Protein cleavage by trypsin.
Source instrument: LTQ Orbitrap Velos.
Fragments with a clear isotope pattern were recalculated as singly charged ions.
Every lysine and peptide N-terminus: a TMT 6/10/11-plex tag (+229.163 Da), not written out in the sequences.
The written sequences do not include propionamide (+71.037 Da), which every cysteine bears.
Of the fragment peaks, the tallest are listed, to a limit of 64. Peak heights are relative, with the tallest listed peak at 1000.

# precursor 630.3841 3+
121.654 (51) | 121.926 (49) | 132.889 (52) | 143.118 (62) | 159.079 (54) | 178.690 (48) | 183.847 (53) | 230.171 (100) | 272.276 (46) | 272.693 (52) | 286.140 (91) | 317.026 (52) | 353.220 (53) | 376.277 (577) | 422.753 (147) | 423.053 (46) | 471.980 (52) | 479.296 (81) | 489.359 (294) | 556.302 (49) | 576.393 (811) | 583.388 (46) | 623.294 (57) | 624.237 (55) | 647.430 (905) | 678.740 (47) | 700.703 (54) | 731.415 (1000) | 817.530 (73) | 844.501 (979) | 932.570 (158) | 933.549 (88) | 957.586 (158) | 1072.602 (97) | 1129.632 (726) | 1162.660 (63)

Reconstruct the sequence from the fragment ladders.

The precursor ion (m/z 630.3841, charge 3+) has a neutral mass of 1888.130 Da.

From the C-terminus, the y series, with water plus one proton (19.018) as its origin:
y1 376.277: +357.259 = K(+229.16)
y2 489.359: +113.082 = L/I
y3 576.393: +87.034 = S
y4 647.430: +71.037 = A
y6 817.530: +170.100 = a gap, perhaps A + V, or G + L/I
y7 932.570: +115.040 = maybe D
From: last y ion; to: whole peptide (MH+); difference: 956.57 = residues not identified by this step

b ions, from the N-terminus, starting at a proton (1.007):
b(n) 731.415: +730.408 = residues not identified by this step
b(n) 844.501: +113.086 = L/I
b(n) 957.586: +113.085 = L/I
b(n) 1072.602: +115.016 = maybe D
b(n) 1129.632: +57.030 = G

The complement of y 647.430 lies 113.08 from b 1129.632: L/I

From these steps alone: [gap 730.408]LL[gap 115.016]GLASLK. Each L may be isoleucine.

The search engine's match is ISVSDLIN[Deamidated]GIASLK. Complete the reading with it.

- [TMT6plex]-ISVSD: calculated 730.406, observed 730.408
- N[Deamidated]: calculated 115.027, observed 115.016
Total: 1888.129 Da calculated, 1888.130 Da from the precursor.

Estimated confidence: 99%
Peak labels: int. AS = 159.079, intact tag = 230.171, int. IN[Deamidated]G = 286.140, y1 = 376.277, y2 = 489.359, y3 = 576.393, y4 = 647.430, b5 = 731.415, y6 = 817.530, b6 = 844.501, y7 = 932.570, b7 = 957.586, b8 = 1072.602, b9 = 1129.632